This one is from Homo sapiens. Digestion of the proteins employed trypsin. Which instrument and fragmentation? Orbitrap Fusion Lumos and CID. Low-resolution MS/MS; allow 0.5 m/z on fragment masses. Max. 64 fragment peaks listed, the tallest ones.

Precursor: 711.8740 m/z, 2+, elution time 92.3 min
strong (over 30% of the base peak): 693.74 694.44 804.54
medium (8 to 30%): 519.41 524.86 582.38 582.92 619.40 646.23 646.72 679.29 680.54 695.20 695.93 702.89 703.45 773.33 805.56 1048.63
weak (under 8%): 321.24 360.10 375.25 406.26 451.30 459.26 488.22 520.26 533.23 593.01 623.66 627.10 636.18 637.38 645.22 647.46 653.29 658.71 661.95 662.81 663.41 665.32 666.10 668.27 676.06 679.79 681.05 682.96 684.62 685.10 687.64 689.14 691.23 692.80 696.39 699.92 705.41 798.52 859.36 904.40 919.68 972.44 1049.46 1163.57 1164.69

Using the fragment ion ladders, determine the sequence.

Precursor: m/z 711.8740; charge: 2+; neutral mass: 1421.733 Da.

y series read C-terminus first; origin at water plus a proton (19.018):
y(n) 375.25: +356.23 = an unread stretch
y(n) 619.40: +244.15 = a gap that could be D + E, or F + P, or L/I + M, or M(+15.99) + P
y(n) 904.40: +285.00 = a gap that could be E + R, or V + W
Delta mass, final y ion to intact peptide (MH+): 518.34 = a gap that could be D + V, or L/I + T, after taking off the terminal +304.21

b ladder from the N-terminus, baseline proton = 1.007:
b1 406.26: +405.25 = T with the terminal +304.21
b2 519.41: +113.15 = L/I
b3 705.41: +186.00 = W
b4 804.54: +99.13 = V
b5 919.68: +115.14 = D
b6 1048.63: +128.95 = E
b7 1163.57: +114.94 = D
MH+ minus water minus the last b ion: 241.16 = a gap that could be L/I + Q

Combined: [TMTpro]-TLWVDED[241.16 Da]. These steps give only the mass of each gap. Read L as L or I.

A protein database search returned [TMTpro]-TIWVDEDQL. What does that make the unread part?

241.16 = QL (calculated 241.143)
Peptide mass: 1421.736 Da (calculated).

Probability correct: 99%
Assigned peaks:
  375.25 y3
  619.40 y5
  904.40 y7
  406.26 b1
  519.41 b2
  705.41 b3
  804.54 b4
  919.68 b5
  1048.63 b6
  1163.57 b7
  702.89 precursor-H2O 2+
  520.26 b2 isotope
  805.56 b4 isotope
  1049.46 b6 isotope